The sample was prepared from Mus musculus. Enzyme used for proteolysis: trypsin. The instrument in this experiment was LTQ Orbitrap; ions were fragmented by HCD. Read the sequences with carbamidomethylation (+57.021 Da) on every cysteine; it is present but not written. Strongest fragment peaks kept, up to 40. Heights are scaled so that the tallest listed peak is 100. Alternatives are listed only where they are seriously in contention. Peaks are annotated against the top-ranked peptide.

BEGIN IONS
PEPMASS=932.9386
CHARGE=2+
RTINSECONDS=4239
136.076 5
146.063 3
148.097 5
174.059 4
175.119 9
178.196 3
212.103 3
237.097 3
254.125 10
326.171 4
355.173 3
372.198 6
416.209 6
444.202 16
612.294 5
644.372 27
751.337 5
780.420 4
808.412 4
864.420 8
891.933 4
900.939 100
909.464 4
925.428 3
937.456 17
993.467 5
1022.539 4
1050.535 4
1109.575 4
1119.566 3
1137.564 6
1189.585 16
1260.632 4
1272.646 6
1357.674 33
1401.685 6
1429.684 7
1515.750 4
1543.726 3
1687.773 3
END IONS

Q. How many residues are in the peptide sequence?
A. It contains 15 residues.

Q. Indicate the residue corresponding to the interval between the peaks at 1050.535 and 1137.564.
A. The residue matching the gap of 87.029 is serine (S), residue mass 87.032.

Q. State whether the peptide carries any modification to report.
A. Yes. Modification list: acetylation on the N-terminus and oxidation on M14.

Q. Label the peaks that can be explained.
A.
y1: 175.119
b1: 174.059
b3: 444.202
b5: 612.294
b7: 808.412
b8: 937.456
b9: 1050.535
b10: 1137.564
b12: 1429.684
b13: 1543.726
y3-CH4SO: 372.198
y6-CH4SO: 751.337
y7-CH4SO: 864.420
y8-CH4SO: 993.467
y10-CH4SO: 1189.585
y12-CH4SO: 1357.674
b10-H2O: 1119.566
a1: 146.063
a3: 416.209
a7: 780.420
a8: 909.464
a9: 1022.539
a10: 1109.575
a12: 1401.685
precursor-CH4SO++: 900.939
internal PVE: 326.171
immonium Y: 136.076

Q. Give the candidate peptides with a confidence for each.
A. (ac)-MNRPAPVEISYENM(ox)R
Confidence: 0.99